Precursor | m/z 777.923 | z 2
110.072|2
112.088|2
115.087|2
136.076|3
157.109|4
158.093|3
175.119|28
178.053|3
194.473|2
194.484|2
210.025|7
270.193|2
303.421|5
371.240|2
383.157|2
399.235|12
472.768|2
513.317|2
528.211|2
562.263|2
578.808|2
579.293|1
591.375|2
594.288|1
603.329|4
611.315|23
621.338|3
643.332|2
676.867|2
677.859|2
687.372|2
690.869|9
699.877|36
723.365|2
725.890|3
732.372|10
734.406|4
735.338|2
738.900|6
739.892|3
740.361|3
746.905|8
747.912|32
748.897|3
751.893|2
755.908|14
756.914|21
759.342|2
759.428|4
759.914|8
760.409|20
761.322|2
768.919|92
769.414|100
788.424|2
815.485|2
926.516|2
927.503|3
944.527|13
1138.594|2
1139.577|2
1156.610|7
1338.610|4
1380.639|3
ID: RLEPDEVGRQTVR 99%
Modified residues: none
Matched intensity: 64%
Bonds covered: 6 of 12
Measured neutral mass: 1553.831 Da
Matched peaks: y_1+ at 175.12, y_7+ at 815.49, y_8+ at 944.53, y_8++ at 472.77, y_10+ at 1156.61, y_10++ at 578.81, y_11++ at 643.33, y_12++ at 699.88, b_2+ at 270.19, b_3+ at 399.24, b_5+ at 611.32, b_6+ at 740.36, b_12++ at 690.87, y_1-H2O+ at 157.11, y_1-NH3+ at 158.09, y_8-H2O+ at 926.52, y_8-NH3+ at 927.50, y_10-H2O+ at 1138.59, y_10-NH3+ at 1139.58, b_5-NH3+ at 594.29, a_3+ at 371.24, p-H2O++ at 768.92, p-NH3++ at 769.41, imm R-NH3 at 112.09

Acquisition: The sample comes from Candidatus Nitrospira inopinata. Proteins were digested with trypsin. MS instrument: Q Exactive HF | fragmentation: HCD.